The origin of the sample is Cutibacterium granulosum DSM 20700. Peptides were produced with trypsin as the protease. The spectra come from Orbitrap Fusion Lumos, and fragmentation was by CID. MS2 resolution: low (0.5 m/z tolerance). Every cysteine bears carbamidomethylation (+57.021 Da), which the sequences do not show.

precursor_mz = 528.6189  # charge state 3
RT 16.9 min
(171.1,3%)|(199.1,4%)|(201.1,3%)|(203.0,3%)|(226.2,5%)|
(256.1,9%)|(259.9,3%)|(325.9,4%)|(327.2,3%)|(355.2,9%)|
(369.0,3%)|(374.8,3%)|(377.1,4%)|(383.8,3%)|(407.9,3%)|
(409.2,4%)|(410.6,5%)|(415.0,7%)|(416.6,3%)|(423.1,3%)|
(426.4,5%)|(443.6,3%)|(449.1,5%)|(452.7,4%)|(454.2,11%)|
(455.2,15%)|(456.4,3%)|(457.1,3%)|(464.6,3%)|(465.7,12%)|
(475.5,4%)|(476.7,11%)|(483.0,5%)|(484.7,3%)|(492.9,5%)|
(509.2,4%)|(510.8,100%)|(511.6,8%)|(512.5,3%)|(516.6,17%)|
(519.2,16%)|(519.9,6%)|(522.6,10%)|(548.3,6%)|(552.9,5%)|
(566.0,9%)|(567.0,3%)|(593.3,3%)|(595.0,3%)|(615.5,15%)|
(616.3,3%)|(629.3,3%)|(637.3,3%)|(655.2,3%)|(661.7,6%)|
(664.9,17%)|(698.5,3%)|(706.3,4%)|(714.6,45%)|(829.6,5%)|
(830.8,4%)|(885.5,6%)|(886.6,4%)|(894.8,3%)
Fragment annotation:
* 516.6 = y9++
* 566.0 = y10++
* 615.5 = y11++
* 664.9 = y12++
* 714.6 = y13++
* 476.7 = y13+++
* 256.1 = b3
* 355.2 = b4
* 454.2 = b5
* 519.2 = y4-NH3
* 522.6 = precursor-H2O+++
Match: GVVVVVHGATEHHSR
Assignment confidence: secure
Modified residues: none
Formula: C68H110N24O20
Calculated monoisotopic mass: 1582.8328 Da
Mass error: +1.3 ppm
Intensity explained: 34%
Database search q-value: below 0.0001
Order not fixed by the main ion series: G1-V2, H7-R15